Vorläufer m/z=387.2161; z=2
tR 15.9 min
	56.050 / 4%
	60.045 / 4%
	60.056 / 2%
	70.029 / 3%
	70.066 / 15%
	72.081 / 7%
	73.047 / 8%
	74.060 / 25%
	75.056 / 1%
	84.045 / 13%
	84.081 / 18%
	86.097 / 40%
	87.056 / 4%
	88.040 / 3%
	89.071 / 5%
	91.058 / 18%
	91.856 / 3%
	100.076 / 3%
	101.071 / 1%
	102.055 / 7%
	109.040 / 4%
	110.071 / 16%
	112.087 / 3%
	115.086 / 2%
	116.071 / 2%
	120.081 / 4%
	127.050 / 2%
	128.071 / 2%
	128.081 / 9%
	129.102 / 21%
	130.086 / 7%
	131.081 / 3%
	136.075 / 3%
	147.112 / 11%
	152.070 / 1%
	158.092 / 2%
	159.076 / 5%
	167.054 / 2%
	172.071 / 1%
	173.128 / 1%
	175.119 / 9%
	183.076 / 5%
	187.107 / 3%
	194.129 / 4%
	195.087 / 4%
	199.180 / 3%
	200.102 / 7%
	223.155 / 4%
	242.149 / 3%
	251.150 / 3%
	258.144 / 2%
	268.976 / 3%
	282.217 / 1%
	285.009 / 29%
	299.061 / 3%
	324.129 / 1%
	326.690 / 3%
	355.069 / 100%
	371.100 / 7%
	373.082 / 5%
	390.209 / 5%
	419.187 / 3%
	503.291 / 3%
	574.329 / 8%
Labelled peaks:
175.119 y1
390.209 y4
503.291 y5
574.329 y6
200.102 b2
158.092 y1-NH3
183.076 b2-NH3
74.060 imm. T
84.045 imm. Q-NH3
86.097 imm. L/I
101.071 imm. Q
112.087 imm. R-NH3
ID: AQALTGGR (0.95)
Modifications: none; Monoisotopic mass: 772.4192 Da; Matched intensity: 24%; Bond coverage: 4 of 7; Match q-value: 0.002; Observed mass: 772.418 Da; Residues the ladder does not order: A1-Q2, T5-G7

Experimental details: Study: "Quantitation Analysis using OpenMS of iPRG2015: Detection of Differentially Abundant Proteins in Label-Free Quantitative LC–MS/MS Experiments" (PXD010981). Source species: Saccharomyces cerevisiae. Benchmark study testing how statistical analysis affects the detection of differentially abundant proteins in label-free LC-MS/MS. Four samples with a constant yeast tryptic digest background were spiked with six proteins at different known amounts, and each sample was analysed in three acquisitions. This project holds the OpenMS analysis exported to mzTab. The sample: strain: S288c (ATCC 204508); material: tryptic digest of whole cells with spiked-in protein digests; spike-in mixture: sample 1. The proteins had been digested by trypsin. MS2 spectra: HCD, acquired on Q Exactive.